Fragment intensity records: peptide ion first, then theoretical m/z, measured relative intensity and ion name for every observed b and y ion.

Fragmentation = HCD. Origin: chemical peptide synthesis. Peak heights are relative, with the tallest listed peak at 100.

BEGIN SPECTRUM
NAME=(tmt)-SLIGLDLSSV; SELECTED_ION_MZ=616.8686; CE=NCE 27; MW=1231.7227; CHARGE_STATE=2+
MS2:
1. m/z 118.086: 6 "y1"
2. m/z 205.118: 47 "y2"
3. m/z 292.150: 17 "y3"
4. m/z 430.286: 10 "b2"
5. m/z 543.370: 25 "b3"
6. m/z 600.392: 14 "b4"
7. m/z 713.476: 25 "b5"
8. m/z 828.503: 100 "b6"
9. m/z 941.587: 45 "b7"
10. m/z 1028.619: 33 "b8"
END SPECTRUM

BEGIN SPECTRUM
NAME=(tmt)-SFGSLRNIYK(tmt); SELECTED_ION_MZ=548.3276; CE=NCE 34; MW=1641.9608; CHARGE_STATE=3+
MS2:
1. m/z 317.202: 19 "b1"
2. m/z 376.276: 58 "y1"
3. m/z 439.258: 31 "b6^2+"
4. m/z 461.787: 3 "y5^2+"
5. m/z 464.271: 8 "b2"
6. m/z 496.280: 15 "b7^2+"
7. m/z 518.329: 4 "y6^2+"
8. m/z 521.292: 22 "b3"
9. m/z 539.339: 100 "y2"
10. m/z 552.822: 4 "b8^2+"
11. m/z 608.324: 56 "b4"
12. m/z 634.353: 10 "b9^2+"
13. m/z 652.423: 24 "y3"
14. m/z 663.890: 11 "y9^2+"
15. m/z 721.408: 24 "b5"
16. m/z 766.466: 41 "y4"
17. m/z 877.509: 3 "b6"
END SPECTRUM

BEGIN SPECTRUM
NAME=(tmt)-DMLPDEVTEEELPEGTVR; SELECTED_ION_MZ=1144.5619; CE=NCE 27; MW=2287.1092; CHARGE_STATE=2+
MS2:
1. m/z 175.119: 11 "y1"
2. m/z 274.187: 1 "y2"
3. m/z 345.197: 24 "b1"
4. m/z 432.257: 21 "y4"
5. m/z 476.238: 31 "b2"
6. m/z 589.322: 100 "b3"
7. m/z 658.352: 27 "y6"
8. m/z 686.374: 2 "b4"
9. m/z 771.436: 17 "y7"
10. m/z 801.401: 38 "b5"
11. m/z 850.405: 2 "y15^2+"
12. m/z 900.479: 8 "y8"
13. m/z 906.947: 2 "y16^2+"
14. m/z 930.444: 10 "b6"
15. m/z 1029.521: 16 "y9"
16. m/z 1130.560: 4 "b8"
17. m/z 1158.564: 5 "y10"
18. m/z 1259.611: 14 "y11"
19. m/z 1358.680: 5 "y12"
20. m/z 1388.645: 4 "b10"
21. m/z 1487.722: 13 "y13"
22. m/z 1517.688: 9 "b11"
23. m/z 1630.772: 9 "b12"
24. m/z 1699.802: 19 "y15"
END SPECTRUM

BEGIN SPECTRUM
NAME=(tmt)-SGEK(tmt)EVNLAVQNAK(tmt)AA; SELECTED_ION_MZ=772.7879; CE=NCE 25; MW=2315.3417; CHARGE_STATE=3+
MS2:
1. m/z 495.287: 18 "b5^2+"
2. m/z 518.350: 9 "y3"
3. m/z 544.821: 9 "b6^2+"
4. m/z 589.387: 9 "y4"
5. m/z 601.843: 18 "b7^2+"
6. m/z 658.385: 36 "b8^2+"
7. m/z 693.903: 55 "b9^2+"
8. m/z 703.430: 18 "y5"
9. m/z 743.438: 100 "b10^2+"
10. m/z 807.467: 36 "b11^2+"
11. m/z 831.489: 27 "y6"
12. m/z 864.488: 9 "b12^2+"
13. m/z 900.007: 9 "b13^2+"
14. m/z 930.557: 18 "y7"
15. m/z 1001.594: 9 "y8"
END SPECTRUM

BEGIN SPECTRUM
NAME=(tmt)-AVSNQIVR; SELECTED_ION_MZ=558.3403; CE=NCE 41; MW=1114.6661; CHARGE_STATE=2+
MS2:
1. m/z 175.119: 100 "y1"
2. m/z 274.187: 7 "y2"
3. m/z 301.207: 31 "b1"
4. m/z 387.271: 3 "y3"
5. m/z 400.276: 38 "b2"
6. m/z 487.308: 16 "b3"
7. m/z 515.330: 6 "y4"
8. m/z 601.351: 36 "b4"
9. m/z 716.405: 18 "y6"
10. m/z 729.409: 71 "b5"
11. m/z 815.473: 16 "y7"
12. m/z 842.493: 16 "b6"
END SPECTRUM

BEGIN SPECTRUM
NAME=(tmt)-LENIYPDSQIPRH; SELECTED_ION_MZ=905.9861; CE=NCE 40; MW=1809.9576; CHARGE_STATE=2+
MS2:
1. m/z 156.077: 46 "y1"
2. m/z 312.178: 1 "y2"
3. m/z 343.254: 46 "b1"
4. m/z 409.231: 22 "y3"
5. m/z 472.297: 58 "b2"
6. m/z 522.315: 4 "y4"
7. m/z 586.340: 100 "b3"
8. m/z 650.373: 2 "y5"
9. m/z 699.424: 49 "b4"
10. m/z 737.405: 49 "y6"
11. m/z 828.451: 1 "b12^2+"
12. m/z 852.432: 2 "y7"
13. m/z 862.487: 34 "b5"
14. m/z 949.485: 11 "y8"
15. m/z 1074.567: 7 "b7"
16. m/z 1112.548: 7 "y9"
17. m/z 1161.599: 3 "b8"
18. m/z 1225.632: 2 "y10"
19. m/z 1289.657: 3 "b9"
20. m/z 1339.675: 3 "y11"
END SPECTRUM

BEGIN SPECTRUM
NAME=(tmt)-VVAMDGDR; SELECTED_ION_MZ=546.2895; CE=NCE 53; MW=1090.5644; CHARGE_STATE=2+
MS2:
1. m/z 175.119: 100 "y1"
2. m/z 290.146: 3 "y2"
3. m/z 329.239: 50 "b1"
4. m/z 347.167: 55 "y3"
5. m/z 428.307: 40 "b2"
6. m/z 462.194: 4 "y4"
7. m/z 499.344: 25 "b3"
8. m/z 593.235: 1 "y5"
9. m/z 630.385: 2 "b4"
10. m/z 664.272: 3 "y6"
11. m/z 745.412: 2 "b5"
12. m/z 763.340: 2 "y7"
END SPECTRUM

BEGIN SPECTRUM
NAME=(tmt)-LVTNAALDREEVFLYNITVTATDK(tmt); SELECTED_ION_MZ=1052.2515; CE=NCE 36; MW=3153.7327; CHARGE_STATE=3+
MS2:
1. m/z 343.254: 44 "b1"
2. m/z 376.276: 100 "y1"
3. m/z 442.323: 17 "b2"
4. m/z 491.303: 11 "y2"
5. m/z 592.350: 28 "y3"
6. m/z 663.387: 28 "y4"
7. m/z 721.396: 17 "b11^2+"
8. m/z 728.450: 6 "b5"
9. m/z 764.435: 50 "y5"
10. m/z 770.930: 11 "b12^2+"
11. m/z 799.488: 11 "b6"
12. m/z 844.464: 22 "b13^2+"
13. m/z 857.485: 6 "y13^2+"
14. m/z 863.504: 22 "y6"
15. m/z 901.006: 28 "b14^2+"
16. m/z 912.572: 6 "b7"
17. m/z 964.551: 50 "y7"
18. m/z 982.538: 28 "b15^2+"
19. m/z 986.527: 6 "y15^2+"
20. m/z 1027.599: 17 "b8"
21. m/z 1039.560: 56 "b16^2+"
22. m/z 1064.578: 17 "y16^2+"
23. m/z 1077.635: 11 "y8"
24. m/z 1096.102: 22 "b17^2+"
25. m/z 1146.625: 11 "b18^2+"
26. m/z 1191.678: 11 "y9"
27. m/z 1249.671: 6 "y20^2+"
28. m/z 1354.742: 11 "y10"
29. m/z 1357.216: 6 "y22^2+"
30. m/z 1406.750: 11 "y23^2+"
31. m/z 1540.853: 11 "b12"
END SPECTRUM

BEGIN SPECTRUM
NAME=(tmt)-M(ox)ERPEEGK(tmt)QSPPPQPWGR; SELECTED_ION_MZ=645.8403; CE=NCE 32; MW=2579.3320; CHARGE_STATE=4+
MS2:
1. m/z 175.119: 44 "y1"
2. m/z 232.140: 7 "y2"
3. m/z 258.140: 13 "y4^2+"
4. m/z 331.678: 30 "b3^2+"
5. m/z 370.696: 8 "y6^2+"
6. m/z 377.206: 5 "b1"
7. m/z 418.220: 3 "y3"
8. m/z 419.222: 28 "y7^2+"
9. m/z 444.726: 8 "b5^2+"
10. m/z 467.748: 52 "y8^2+"
11. m/z 477.927: 5 "b8^3+"
12. m/z 506.248: 7 "b2"
13. m/z 509.247: 5 "b6^2+"
14. m/z 511.264: 10 "y9^2+"
15. m/z 515.273: 79 "y4"
16. m/z 520.613: 20 "b9^3+"
17. m/z 549.624: 75 "b10^3+"
18. m/z 581.975: 31 "b11^3+"
19. m/z 614.326: 52 "b12^3+"
20. m/z 640.337: 18 "y15^3+"
21. m/z 643.331: 11 "y5"
22. m/z 662.349: 7 "b3"
23. m/z 689.363: 97 "b14^3+"
24. m/z 692.371: 11 "y16^3+"
25. m/z 735.385: 28 "y17^3+"
26. m/z 740.384: 100 "y6"
27. m/z 759.402: 7 "b4"
28. m/z 780.416: 7 "b9^2+"
29. m/z 782.433: 36 "y12^2+"
30. m/z 802.747: 18 "b17^3+"
31. m/z 823.932: 21 "b10^2+"
32. m/z 837.437: 77 "y7"
33. m/z 846.955: 21 "y13^2+"
34. m/z 934.489: 66 "y8"
35. m/z 960.002: 49 "y15^2+"
36. m/z 1021.521: 10 "y9"
37. m/z 1033.541: 11 "b14^2+"
END SPECTRUM

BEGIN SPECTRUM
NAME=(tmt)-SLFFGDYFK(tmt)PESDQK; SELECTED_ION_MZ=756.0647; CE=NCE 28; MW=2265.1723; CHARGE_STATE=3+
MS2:
1. m/z 147.113: 12 "y1"
2. m/z 275.171: 19 "y2"
3. m/z 317.202: 14 "b1"
4. m/z 390.198: 4 "y3"
5. m/z 430.286: 18 "b2"
6. m/z 477.230: 13 "y4"
7. m/z 530.795: 4 "y7^2+"
8. m/z 577.355: 33 "b3"
9. m/z 606.273: 2 "y5"
10. m/z 685.861: 12 "y9^2+"
11. m/z 703.326: 37 "y6"
12. m/z 724.423: 20 "b4"
13. m/z 781.445: 8 "b5"
14. m/z 782.434: 100 "b9^2+"
15. m/z 830.961: 1 "b10^2+"
16. m/z 895.482: 21 "b11^2+"
17. m/z 896.472: 64 "b6"
18. m/z 918.954: 2 "y13^2+"
19. m/z 938.998: 4 "b12^2+"
20. m/z 975.496: 2 "y14^2+"
21. m/z 996.511: 68 "b13^2+"
22. m/z 1059.535: 16 "b7"
23. m/z 1060.541: 21 "b14^2+"
24. m/z 1206.603: 10 "b8"
25. m/z 1370.715: 1 "y9"
26. m/z 1836.901: 2 "y13"
END SPECTRUM

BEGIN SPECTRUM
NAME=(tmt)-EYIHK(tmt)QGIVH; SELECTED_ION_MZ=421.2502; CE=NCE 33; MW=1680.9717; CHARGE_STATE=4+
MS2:
1. m/z 156.077: 5 "y1"
2. m/z 255.145: 3 "y2"
3. m/z 349.880: 8 "y7^3+"
4. m/z 359.213: 22 "b1"
5. m/z 368.229: 3 "y3"
6. m/z 377.231: 15 "b5^3+"
7. m/z 386.713: 16 "b4^2+"
8. m/z 419.917: 28 "b6^3+"
9. m/z 425.251: 4 "y4"
10. m/z 438.924: 100 "b7^3+"
11. m/z 455.787: 20 "y6^2+"
12. m/z 522.276: 54 "b2"
13. m/z 524.317: 24 "y7^2+"
14. m/z 553.309: 3 "y5"
15. m/z 565.342: 13 "b5^2+"
16. m/z 580.859: 1 "y8^2+"
17. m/z 629.371: 6 "b6^2+"
18. m/z 635.360: 43 "b3"
19. m/z 657.882: 27 "b7^2+"
20. m/z 772.419: 2 "b4"
END SPECTRUM

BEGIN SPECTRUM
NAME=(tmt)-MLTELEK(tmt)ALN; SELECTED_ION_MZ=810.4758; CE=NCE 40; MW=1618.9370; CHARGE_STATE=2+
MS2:
1. m/z 361.211: 100 "b1"
2. m/z 474.295: 52 "b2"
3. m/z 575.342: 34 "b3"
4. m/z 630.374: 2 "y9^2+"
5. m/z 652.388: 45 "b7^2+"
6. m/z 674.440: 29 "y4"
7. m/z 687.907: 35 "b8^2+"
8. m/z 704.385: 67 "b4"
9. m/z 744.449: 14 "b9^2+"
10. m/z 803.482: 12 "y5"
11. m/z 817.469: 34 "b5"
12. m/z 916.567: 10 "y6"
13. m/z 946.512: 35 "b6"
14. m/z 1045.609: 5 "y7"
15. m/z 1146.657: 19 "y8"
16. m/z 1259.741: 6 "y9"
END SPECTRUM